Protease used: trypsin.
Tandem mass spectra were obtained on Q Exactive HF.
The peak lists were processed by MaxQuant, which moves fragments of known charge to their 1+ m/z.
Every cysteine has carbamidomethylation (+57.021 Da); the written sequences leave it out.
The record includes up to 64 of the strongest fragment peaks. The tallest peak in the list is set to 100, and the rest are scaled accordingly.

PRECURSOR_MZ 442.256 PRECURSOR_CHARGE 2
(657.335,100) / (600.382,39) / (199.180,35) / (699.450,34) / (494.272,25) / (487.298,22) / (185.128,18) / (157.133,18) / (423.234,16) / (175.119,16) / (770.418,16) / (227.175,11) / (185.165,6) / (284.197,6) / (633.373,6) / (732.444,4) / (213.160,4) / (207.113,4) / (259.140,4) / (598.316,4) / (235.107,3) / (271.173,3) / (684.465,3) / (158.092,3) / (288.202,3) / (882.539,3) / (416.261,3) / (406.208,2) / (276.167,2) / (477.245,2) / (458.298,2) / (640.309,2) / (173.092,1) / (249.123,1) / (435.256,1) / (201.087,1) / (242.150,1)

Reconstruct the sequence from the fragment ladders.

For the precursor at m/z 442.256 in charge state 2+, the neutral mass is 882.497 Da.

y series from the C-terminal end, starting value H2O + H+ (19.018):
y1 175.119: +156.101 = R
y2 276.167: +101.048 = T
y3 423.234: +147.067 = F
y4 494.272: +71.038 = A
y5 657.335: +163.063 = Y
y6 770.418: +113.083 = L/I
Gap between the last y ion and the whole peptide (MH+): 113.09 = L/I

Sequence matched: LLYAFTR (theoretical mass 882.496 Da). Note that the steps do not separate L from I.

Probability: 0.99
Assignments: 175.119 is y1, 276.167 is y2, 423.234 is y3, 494.272 is y4, 657.335 is y5, 770.418 is y6, 227.175 is b2, 158.092 is y1-NH3, 259.140 is y2-NH3, 406.208 is y3-NH3, 477.245 is y4-NH3, 640.309 is y5-NH3, 199.180 is a2, 207.113 is internal YA-CO, 235.107 is internal YA, 249.123 is internal FT